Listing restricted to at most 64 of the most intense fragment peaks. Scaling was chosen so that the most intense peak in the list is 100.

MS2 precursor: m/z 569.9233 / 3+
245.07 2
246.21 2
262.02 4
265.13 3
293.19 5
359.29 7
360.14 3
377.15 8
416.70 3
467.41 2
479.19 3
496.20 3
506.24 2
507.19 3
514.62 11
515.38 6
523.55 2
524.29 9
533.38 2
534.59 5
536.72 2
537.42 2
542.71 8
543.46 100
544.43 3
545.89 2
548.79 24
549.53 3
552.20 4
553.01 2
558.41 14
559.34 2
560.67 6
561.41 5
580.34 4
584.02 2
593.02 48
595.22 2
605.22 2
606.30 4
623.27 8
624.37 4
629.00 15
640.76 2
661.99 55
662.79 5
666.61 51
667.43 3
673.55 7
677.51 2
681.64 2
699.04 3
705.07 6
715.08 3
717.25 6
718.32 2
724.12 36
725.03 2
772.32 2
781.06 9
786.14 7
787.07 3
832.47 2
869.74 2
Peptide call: M[Oxidation]NDFVGPVDHGAYNR, probability 99%
PTMs: oxidation on M1
Elemental formula: C73H106N22O24S
Precursor error: +0.6 ppm
Intensity explained: 58%
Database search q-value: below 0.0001
Protein match: pyridoxal kinase (thiD, A0A0H3K777)
Residues: 251-265
Order taken from the database: P7-V8, G11-A12, Y13-R15
Fragment assignments: [(580.34, "y5+"), (717.25, "y6+"), (832.47, "y7+"), (416.70, "y7++"), (514.62, "y9++"), (543.46, "y10++"), (593.02, "y11++"), (666.61, "y12++"), (724.12, "y13++"), (781.06, "y14++"), (262.02, "b2+"), (377.15, "b3+"), (524.29, "b4+"), (623.27, "b5+"), (629.00, "b12++"), (507.19, "b4-NH3+"), (624.37, "b5+ M+1"), (718.32, "y6+ M+1")]

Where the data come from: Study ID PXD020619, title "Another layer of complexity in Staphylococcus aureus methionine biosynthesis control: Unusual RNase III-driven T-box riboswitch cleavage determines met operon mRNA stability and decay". Sample origin: Staphylococcus aureus subsp. aureus str. Newman. Conditions of this sample: strain: Newman; material: cells; medium: chemically defined medium without methionine; treatment: methionine addition after methionine deprivation; dose: 10 mM methionine; time: 60 min after methionine addition; method: Orbitrap Elite, label-free. Digestion: trypsin. For these spectra the fragmentation method was CID. Low-resolution MS/MS; allow 0.5 m/z on fragment masses.